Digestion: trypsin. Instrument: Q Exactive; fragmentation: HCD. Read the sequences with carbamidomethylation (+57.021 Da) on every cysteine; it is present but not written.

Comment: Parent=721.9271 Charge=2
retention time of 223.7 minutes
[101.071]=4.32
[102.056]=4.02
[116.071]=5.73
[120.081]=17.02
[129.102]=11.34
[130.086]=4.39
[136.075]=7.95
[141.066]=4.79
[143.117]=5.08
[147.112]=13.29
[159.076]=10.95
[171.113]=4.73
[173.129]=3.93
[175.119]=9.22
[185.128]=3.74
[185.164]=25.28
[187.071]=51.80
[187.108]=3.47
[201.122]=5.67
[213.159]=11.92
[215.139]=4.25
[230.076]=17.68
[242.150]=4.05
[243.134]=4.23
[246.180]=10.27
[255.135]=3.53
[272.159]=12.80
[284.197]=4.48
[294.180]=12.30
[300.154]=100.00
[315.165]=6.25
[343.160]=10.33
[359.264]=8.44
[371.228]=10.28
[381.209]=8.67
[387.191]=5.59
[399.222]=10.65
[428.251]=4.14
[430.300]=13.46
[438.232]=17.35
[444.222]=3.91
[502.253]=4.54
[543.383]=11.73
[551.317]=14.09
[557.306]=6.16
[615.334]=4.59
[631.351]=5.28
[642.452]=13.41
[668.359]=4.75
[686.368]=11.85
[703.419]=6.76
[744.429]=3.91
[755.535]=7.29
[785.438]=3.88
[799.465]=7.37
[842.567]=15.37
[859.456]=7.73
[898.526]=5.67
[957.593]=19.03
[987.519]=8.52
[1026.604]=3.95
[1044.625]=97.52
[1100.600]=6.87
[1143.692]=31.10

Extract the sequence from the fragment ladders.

For the precursor at m/z 721.9271 in charge state 2+, the neutral mass is 1441.840 Da.

y series, reading in from the C-terminus, initial value water plus a proton (19.018):
y1 147.112: +128.094 = K
y2 246.180: +99.068 = V
y3 359.264: +113.084 = L/I
y4 430.300: +71.036 = A
y5 543.383: +113.083 = L/I
y6 642.452: +99.069 = V
y7 755.535: +113.083 = L/I
y8 842.567: +87.032 = S
y9 957.593: +115.026 = D
y10 1044.625: +87.032 = S
y11 1143.692: +99.067 = V
From the last y ion up to MH+: 299.15 = a gap consistent with L/I + W

b-ion ladder, read starting at the N-terminus, from a single proton (1.007):
b ion 187.071: +186.064 = a gap consistent with W, or A + D, or E + G
b ion 300.154: +113.083 = L/I
b ion 399.222: +99.068 = V

The steps fix <gap 186.064>LVSDSLVLALVK, where a mass stands for residues that they leave open. Read L as L or I.

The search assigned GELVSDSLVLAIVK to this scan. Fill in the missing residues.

GE weighs 186.064, for the gap of 186.064.
Whole peptide: calculated 1441.839 Da, measured 1441.840.

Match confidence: almost certain, 99%
Fragment annotation:
102.056,imm E
129.102,y1-H2O
130.086,y1-NH3
147.112,y1
159.076,a2
173.129,SL-CO internal
185.128,LA internal
185.164,LV-CO internal
187.071,b2
187.108,VS internal
201.122,SL internal
213.159,LV internal
215.139,EL-CO internal
243.134,EL internal
246.180,y2
272.159,a3
284.197,VLA internal
300.154,b3
359.264,y3
371.228,a4
381.209,b4-H2O
399.222,b4
430.300,y4
543.383,y5
642.452,y6
755.535,y7
842.567,y8
957.593,y9
1044.625,y10
1143.692,y11